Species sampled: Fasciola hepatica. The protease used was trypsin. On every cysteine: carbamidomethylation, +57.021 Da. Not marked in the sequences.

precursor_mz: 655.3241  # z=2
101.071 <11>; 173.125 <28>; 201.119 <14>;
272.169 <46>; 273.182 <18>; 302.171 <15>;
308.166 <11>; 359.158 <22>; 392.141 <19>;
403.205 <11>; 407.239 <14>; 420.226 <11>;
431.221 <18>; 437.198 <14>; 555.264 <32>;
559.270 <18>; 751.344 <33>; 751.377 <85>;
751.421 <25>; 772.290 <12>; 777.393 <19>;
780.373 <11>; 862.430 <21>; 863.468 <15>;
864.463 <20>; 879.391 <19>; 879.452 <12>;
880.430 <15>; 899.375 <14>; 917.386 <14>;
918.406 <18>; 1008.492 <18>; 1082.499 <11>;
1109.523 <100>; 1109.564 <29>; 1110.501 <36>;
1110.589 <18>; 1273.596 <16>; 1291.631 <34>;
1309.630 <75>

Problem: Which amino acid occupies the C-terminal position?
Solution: The residue is lysine (K).

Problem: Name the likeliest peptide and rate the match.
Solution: TVTEQPSFWSK [99%]

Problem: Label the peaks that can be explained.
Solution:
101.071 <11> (imm Q); 173.125 <28> (a(2)); 201.119 <14> (unknown);
272.169 <46> (unknown); 273.182 <18> (unknown); 302.171 <15> (b(3));
308.166 <11> (unknown); 359.158 <22> (internal TEQ); 392.141 <19> (unknown);
403.205 <11> (y(3)-NH3); 407.239 <14> (unknown); 420.226 <11> (y(3));
431.221 <18> (b(4)); 437.198 <14> (unknown); 555.264 <32> (y(9)^2);
559.270 <18> (b(5)); 751.344 <33> (unknown); 751.377 <85> (y(6));
751.421 <25> (unknown); 772.290 <12> (unknown); 777.393 <19> (unknown);
780.373 <11> (unknown); 862.430 <21> (unknown); 863.468 <15> (unknown);
864.463 <20> (unknown); 879.391 <19> (unknown); 879.452 <12> (y(7));
880.430 <15> (unknown); 899.375 <14> (unknown); 917.386 <14> (unknown);
918.406 <18> (unknown); 1008.492 <18> (y(8)); 1082.499 <11> (unknown);
1109.523 <100> (y(9)); 1109.564 <29> (unknown); 1110.501 <36> (unknown);
1110.589 <18> (unknown); 1273.596 <16> (unknown); 1291.631 <34> (unknown);
1309.630 <75> (unknown)

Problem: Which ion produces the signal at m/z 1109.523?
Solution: You are looking at y(9) at m/z 1109.523, which corresponds to the last 9 residues (TEQPSFWSK), charge 1+.

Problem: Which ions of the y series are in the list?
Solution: y3, y6, y7, y8 and y9.

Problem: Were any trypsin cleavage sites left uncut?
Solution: Missed sites: 0.

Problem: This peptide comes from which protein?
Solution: Otoferlin (D915_003628, A0A4E0S279), residues 1437 to 1447.